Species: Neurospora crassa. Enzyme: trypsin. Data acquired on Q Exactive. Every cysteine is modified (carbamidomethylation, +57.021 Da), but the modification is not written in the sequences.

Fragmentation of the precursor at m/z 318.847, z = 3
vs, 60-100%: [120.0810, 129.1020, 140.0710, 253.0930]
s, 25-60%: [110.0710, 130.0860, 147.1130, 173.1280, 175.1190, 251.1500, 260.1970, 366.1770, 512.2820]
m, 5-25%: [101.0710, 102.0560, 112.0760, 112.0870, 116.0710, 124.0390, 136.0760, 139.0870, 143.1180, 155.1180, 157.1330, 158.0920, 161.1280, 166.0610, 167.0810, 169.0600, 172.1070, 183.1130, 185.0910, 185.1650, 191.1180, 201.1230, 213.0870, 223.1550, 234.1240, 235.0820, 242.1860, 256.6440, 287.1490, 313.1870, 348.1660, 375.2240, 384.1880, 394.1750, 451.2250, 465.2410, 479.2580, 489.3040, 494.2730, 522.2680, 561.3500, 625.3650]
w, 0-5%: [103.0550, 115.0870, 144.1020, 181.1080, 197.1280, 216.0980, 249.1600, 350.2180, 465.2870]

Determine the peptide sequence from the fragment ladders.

Given a precursor m/z of 318.847 and a charge of 3+, the neutral mass equals 953.519 Da.

Series: y; read from: C-terminus; start: water plus a proton (19.018):
y1 147.1130: +128.0952 = K
y2 260.1970: +113.0840 = L/I
y3 375.2240: +115.0270 = D
y4 512.2820: +137.0580 = H
y5 625.3650: +113.0830 = L/I
Gap between the last y ion and the whole peptide (MH+): 329.16 = an unassigned stretch

Reading, N- to C-terminus: <329.16>LHDLK (unresolved stretches are given as masses). I and L are not distinguished.

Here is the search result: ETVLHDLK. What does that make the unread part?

329.16 Da is ETV, whose residues add up to 329.159.
Whole peptide: calculated 953.518 Da, measured 953.519.

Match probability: 0.99
Identified fragments: y1-H2O (129.1020), int LHD (366.1770), immonium H (110.0710), y1 (147.1130), y2 (260.1970), y1-NH3 (130.0860), y4 (512.2820), y4(2+) (256.6440), y3 (375.2240), y5 (625.3650), y5(2+) (313.1870), a1 (102.0560), y4-H2O (494.2730), b2-H2O (213.0870), int LHDL (479.2580), y2-H2O (242.1860), int VLH (350.2180)